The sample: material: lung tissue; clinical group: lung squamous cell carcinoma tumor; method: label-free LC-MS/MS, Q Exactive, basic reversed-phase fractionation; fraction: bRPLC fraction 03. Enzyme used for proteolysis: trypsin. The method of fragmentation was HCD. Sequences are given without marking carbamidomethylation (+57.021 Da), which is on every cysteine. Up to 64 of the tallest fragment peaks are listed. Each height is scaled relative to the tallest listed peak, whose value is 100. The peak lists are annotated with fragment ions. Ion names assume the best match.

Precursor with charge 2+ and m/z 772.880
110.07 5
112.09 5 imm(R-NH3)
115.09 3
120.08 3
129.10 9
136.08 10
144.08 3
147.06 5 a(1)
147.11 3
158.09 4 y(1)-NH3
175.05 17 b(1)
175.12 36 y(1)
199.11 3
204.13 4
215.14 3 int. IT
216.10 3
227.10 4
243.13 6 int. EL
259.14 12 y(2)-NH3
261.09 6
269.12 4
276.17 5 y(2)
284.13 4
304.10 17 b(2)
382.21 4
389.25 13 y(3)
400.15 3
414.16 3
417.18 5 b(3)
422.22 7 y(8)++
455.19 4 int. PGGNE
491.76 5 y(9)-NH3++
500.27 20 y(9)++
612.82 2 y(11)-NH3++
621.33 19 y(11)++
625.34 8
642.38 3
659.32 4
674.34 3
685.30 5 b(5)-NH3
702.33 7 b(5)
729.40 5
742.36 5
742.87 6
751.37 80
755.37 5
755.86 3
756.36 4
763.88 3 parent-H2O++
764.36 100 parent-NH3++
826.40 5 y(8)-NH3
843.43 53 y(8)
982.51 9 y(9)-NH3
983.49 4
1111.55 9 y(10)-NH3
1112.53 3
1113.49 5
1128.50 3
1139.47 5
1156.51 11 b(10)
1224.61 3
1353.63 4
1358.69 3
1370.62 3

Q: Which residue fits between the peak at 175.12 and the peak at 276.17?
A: Measured gap 101.05 versus residue mass 101.05: a match to threonine (T).

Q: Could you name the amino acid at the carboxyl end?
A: Residue: arginine (R).

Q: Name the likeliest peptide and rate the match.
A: (carb)-MELERPGGNEITR
Confidence in the match: 0.99

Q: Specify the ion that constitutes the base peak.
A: Peak at m/z 764.36, assigned parent-NH3++: the whole peptide after loss of ammonia.

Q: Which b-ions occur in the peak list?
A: b1, b2, b3, b5 and b10.

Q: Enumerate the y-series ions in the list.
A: y1, y2, y3, y8, y9 and y11.

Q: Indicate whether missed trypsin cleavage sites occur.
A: None present.